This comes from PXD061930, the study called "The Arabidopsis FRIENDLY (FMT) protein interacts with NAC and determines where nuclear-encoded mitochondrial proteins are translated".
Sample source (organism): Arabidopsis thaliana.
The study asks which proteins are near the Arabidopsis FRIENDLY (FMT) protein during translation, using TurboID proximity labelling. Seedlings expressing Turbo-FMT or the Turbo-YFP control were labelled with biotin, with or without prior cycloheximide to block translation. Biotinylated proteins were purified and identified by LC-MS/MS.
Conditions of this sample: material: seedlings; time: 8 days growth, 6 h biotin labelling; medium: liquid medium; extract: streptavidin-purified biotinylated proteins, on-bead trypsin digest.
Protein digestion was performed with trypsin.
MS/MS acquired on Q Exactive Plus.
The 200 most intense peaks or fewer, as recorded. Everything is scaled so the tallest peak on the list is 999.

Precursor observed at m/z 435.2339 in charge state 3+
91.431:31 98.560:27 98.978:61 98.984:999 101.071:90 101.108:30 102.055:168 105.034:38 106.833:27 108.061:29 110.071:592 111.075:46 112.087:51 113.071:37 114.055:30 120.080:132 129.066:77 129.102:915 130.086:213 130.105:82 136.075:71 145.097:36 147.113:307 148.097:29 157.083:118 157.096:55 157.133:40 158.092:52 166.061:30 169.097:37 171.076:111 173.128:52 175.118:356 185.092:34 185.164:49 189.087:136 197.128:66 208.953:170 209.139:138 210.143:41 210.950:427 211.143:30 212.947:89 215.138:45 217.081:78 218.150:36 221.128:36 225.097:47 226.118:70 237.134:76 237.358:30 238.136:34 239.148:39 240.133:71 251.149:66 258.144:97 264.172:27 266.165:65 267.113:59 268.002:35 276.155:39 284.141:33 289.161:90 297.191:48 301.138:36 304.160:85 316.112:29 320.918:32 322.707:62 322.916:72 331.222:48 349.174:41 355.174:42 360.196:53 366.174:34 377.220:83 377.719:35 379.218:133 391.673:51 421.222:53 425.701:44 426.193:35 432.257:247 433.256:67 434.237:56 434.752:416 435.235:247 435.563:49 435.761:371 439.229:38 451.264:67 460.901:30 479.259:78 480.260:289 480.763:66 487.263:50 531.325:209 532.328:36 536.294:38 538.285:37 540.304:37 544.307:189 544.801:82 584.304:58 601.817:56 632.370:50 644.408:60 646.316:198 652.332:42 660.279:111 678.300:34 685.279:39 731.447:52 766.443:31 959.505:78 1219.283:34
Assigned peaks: {"175.12": "y1", "480.26": "y8(2+)", "435.24": "p(3+)", "432.26": "y3", "531.33": "y4", "544.31": "y9(2+)", "102.06": "imm(E)", "189.09": "a2", "660.28": "b6", "304.16": "y2", "217.08": "b2", "959.51": "y8", "480.76": "y8(2+) isotope", "266.17": "y4(2+)", "322.71": "y5(2+)", "644.41": "y5", "601.82": "y10(2+)", "158.09": "y1-NH3", "112.09": "imm(R-NH3)", "532.33": "y4 isotope", "101.11": "imm(K)", "316.11": "int(GEE)"}
Suggested sequence: TDKGEEIVKER
Chance of being right: 99%
Formula: C54H94N16O21
Mass error: +1.5 ppm
Intensity explained: 23%
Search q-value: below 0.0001
Observed mass: 1302.680 Da